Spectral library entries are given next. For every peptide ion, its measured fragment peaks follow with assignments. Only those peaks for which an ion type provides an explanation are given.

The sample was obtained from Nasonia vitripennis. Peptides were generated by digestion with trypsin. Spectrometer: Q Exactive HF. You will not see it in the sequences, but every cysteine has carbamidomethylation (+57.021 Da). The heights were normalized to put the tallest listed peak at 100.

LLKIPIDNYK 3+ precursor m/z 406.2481
86.097 : 100 immonium L/I
129.102 : 63 y1-H2O
130.086 : 9 y1-NH3
136.076 : 19 immonium Y
147.113 : 15 y1
199.180 : 18 a2
230.076 : 6 int(DN)
242.186 : 21 int(LK)
310.174 : 5 y2
355.270 : 13 b3
375.191 : 5 y6++
424.217 : 5 y3
452.324 : 4 int(LKIP)
468.353 : 11 b4
539.245 : 23 y4
565.407 : 5 b5
652.326 : 5 y5
749.380 : 38 y6
862.462 : 10 y7
How sure: 98%